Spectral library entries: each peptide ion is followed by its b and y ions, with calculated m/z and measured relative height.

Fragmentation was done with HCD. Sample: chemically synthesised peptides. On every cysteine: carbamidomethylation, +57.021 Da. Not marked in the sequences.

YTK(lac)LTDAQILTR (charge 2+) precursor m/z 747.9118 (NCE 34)
175.119 14 y1
265.118 5 b2
276.167 7 y2
389.251 10 y3
465.234 14 b3
502.335 6 y4
578.318 2 b4
615.856 2 y10 2+
630.393 6 y5
666.380 1 y11 2+
679.366 1 b5
701.430 34 y6
816.457 28 y7
917.505 100 y8
1030.589 78 y9
1230.705 28 y10
1331.753 3 y11

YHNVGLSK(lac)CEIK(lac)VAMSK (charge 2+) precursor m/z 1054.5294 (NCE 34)
147.113 10 y1
234.145 21 y2
301.130 100 b2
365.185 12 y3
415.172 47 b3
436.222 34 y4
486.251 9 b8 2+
514.241 13 b4
535.291 13 y5
571.262 4 b5
684.346 12 b6
712.860 12 y11 2+
735.407 25 y6
771.378 5 b7
848.491 4 y7
971.495 5 b8
977.534 4 y8
1594.818 4 y13

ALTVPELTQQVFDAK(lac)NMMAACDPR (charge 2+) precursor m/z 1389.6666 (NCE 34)
175.119 9 y1
185.128 7 b2
272.172 100 y2
286.176 14 b3

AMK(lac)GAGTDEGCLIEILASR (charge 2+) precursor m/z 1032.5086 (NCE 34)
175.119 43 y1
203.085 16 b2
262.151 45 y2
333.188 72 y3
403.201 60 b3
446.272 100 y4
460.222 27 b4
531.260 8 b5
559.356 56 y5
588.281 4 b6
688.399 97 y6
801.483 43 y7
914.567 39 y8
1131.619 25 y10
1533.758 43 y14
1661.816 42 y16